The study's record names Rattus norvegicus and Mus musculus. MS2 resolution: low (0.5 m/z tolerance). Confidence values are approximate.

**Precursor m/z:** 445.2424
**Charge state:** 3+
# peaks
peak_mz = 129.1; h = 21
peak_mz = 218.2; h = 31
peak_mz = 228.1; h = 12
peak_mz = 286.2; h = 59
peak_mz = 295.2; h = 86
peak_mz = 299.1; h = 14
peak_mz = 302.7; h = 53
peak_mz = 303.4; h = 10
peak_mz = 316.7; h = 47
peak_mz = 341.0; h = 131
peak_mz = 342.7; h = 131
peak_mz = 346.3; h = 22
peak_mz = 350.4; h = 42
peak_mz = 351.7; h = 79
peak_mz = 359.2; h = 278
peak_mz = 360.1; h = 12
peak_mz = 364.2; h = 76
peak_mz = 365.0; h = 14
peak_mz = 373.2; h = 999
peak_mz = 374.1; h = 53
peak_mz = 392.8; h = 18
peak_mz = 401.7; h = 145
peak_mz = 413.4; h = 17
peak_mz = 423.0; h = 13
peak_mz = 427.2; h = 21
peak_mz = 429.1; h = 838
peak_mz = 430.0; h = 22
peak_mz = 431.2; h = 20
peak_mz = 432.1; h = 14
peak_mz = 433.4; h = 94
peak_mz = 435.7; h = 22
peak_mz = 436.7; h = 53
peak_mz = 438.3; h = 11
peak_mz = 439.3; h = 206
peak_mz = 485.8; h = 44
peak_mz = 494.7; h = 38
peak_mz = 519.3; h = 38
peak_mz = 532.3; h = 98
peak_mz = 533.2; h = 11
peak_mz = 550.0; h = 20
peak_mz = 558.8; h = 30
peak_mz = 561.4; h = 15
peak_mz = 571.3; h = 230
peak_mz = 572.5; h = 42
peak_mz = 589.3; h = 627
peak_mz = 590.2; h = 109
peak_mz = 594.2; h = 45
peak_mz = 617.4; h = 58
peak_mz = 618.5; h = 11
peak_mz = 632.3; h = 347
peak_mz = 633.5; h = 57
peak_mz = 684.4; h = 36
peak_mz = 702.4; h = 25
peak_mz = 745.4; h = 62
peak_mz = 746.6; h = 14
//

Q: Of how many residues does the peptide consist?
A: 13 amino acid residues.

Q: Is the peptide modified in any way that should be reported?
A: Yes. On the peptide: oxidation on M2.

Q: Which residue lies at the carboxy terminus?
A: It is lysine (K).

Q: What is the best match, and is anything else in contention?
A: KM(+15.99)GADLLGSVQAK (very high)

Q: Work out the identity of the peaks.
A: y2 (218.2), y3 (346.3), y5 (532.3), y6 (589.3), y6^2 (295.2), y7 (702.4), y7^2 (351.7), b5 (519.3), b6 (632.3), b6^2 (316.7), b7 (745.4), b7^2 (373.2), b8^2 (401.7), b10^2 (494.7), b11^2 (558.8), y1-H2O (129.1), y6-H2O (571.3), y7-H2O^2 (342.7), parent-H2O^3 (439.3), y5 iso1 (533.2), y6-H2O iso1 (572.5), y6 iso1 (590.2), b6 iso1 (633.5)

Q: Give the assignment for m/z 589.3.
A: The peak at m/z 589.3 is the ion y6, which here means the last 6 residues (GSVQAK), charge 1+.

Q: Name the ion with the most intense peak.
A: That's b7^2 at m/z 373.2, in other words the first 7 residues (KMGADLL), charge 2+.